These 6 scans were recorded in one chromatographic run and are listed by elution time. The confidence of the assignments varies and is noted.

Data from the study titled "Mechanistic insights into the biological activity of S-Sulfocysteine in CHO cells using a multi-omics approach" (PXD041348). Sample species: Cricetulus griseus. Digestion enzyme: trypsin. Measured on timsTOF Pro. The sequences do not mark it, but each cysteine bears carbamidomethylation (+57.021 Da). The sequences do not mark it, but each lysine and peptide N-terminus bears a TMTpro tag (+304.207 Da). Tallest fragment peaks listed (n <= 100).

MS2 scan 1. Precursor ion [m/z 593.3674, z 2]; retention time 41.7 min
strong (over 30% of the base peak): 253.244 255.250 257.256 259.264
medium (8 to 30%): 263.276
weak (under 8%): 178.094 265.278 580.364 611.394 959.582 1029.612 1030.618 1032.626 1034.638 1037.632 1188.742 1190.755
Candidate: unassigned

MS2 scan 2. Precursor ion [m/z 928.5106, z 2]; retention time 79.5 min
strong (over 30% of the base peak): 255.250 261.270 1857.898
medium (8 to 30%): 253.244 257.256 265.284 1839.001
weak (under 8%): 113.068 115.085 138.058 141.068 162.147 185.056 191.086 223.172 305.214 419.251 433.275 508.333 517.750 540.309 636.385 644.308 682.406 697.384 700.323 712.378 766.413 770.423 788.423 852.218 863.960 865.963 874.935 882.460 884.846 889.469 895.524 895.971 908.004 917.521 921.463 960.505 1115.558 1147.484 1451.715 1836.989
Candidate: not identified

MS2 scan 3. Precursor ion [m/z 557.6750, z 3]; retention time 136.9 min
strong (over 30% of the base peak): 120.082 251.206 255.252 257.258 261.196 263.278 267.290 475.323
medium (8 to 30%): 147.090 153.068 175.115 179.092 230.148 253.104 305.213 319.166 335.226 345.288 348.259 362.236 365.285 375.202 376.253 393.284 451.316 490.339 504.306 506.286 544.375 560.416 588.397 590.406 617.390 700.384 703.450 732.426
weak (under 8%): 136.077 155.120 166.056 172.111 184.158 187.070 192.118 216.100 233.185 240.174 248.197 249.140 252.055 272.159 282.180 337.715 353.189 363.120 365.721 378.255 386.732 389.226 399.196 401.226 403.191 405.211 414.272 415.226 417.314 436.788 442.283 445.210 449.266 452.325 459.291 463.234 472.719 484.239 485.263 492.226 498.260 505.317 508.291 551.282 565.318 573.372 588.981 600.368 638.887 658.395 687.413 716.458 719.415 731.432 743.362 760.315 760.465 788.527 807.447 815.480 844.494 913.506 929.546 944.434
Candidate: not identified

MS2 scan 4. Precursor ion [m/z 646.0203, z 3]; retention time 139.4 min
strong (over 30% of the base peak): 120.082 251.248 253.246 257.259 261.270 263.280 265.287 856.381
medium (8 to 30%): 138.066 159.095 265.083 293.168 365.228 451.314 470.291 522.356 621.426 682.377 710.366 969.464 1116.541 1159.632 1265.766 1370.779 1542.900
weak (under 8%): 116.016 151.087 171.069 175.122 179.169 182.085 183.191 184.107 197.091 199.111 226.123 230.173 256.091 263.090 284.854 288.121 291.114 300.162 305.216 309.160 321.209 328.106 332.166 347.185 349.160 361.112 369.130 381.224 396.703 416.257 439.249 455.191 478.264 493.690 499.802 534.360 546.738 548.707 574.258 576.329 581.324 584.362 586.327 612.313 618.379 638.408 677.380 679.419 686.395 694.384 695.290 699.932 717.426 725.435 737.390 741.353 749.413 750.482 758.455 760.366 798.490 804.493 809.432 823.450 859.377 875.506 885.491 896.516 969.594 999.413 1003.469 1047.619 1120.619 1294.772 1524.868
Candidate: FCEDLFAQVAK
Estimated confidence: strong, 95%
Other contenders: none
Ions assigned: 120.082 F immonium; 305.216 whole tag; 451.314 y1; 522.356 y2; 612.313 b2; 621.426 y3; 741.353 b3; 856.381 b4; 969.464 b5; 1116.541 b6

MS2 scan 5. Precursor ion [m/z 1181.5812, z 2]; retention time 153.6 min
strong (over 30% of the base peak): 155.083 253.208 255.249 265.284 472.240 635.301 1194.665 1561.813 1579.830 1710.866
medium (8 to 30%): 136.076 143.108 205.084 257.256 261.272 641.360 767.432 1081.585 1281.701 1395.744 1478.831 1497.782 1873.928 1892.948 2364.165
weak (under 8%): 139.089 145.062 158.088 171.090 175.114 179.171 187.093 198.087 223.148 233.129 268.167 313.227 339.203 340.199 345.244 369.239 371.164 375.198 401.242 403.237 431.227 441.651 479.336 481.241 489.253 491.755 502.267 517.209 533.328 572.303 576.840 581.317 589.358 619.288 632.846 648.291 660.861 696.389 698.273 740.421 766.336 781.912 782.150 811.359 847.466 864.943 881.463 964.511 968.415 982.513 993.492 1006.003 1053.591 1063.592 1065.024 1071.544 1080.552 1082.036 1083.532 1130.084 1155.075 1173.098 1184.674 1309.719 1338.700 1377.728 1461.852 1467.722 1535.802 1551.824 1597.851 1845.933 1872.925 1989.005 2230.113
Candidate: not identified

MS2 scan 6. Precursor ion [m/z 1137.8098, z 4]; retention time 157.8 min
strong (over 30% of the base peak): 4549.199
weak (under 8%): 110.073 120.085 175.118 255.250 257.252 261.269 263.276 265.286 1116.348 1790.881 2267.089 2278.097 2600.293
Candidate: unknown